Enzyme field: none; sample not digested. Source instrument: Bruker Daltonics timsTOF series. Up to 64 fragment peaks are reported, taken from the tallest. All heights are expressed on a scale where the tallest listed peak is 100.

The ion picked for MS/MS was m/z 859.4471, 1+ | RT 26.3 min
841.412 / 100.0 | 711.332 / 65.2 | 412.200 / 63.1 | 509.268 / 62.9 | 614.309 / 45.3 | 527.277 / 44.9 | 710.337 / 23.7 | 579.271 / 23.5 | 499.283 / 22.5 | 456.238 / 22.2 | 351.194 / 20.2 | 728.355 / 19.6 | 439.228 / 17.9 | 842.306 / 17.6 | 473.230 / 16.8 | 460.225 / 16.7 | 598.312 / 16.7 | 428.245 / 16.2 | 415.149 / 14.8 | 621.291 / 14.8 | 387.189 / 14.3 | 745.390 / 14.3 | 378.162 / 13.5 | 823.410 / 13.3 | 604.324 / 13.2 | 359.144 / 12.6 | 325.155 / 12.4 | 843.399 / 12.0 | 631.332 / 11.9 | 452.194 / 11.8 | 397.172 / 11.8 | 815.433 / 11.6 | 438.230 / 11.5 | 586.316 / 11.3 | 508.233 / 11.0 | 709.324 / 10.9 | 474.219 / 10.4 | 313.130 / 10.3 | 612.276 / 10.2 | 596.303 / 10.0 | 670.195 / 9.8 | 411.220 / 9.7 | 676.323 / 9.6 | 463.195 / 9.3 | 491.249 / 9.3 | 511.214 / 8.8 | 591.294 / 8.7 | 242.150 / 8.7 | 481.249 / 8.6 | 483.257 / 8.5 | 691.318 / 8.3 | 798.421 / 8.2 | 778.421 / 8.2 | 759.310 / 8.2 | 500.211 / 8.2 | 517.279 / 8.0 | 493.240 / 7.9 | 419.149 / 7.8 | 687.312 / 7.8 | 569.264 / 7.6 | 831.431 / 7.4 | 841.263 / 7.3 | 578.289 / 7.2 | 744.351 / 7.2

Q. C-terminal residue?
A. L/I = leucine or isoleucine.

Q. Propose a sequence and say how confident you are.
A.
#1 SPASLASNL (prob. 85%)
#2 DILNASNL (prob. 10%)

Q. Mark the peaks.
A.
b8-NH3: 711.332
b6-H2O: 509.268
b7: 614.309
b6: 527.277
b8-H2O: 710.337
y5-H2O: 499.283
b5: 456.238
b8: 728.355
a5: 428.245
y4-NH3: 387.189
y6: 604.324
b4-H2O: 325.155
b5-H2O: 438.230
y6-H2O: 586.316
b7-H2O: 596.303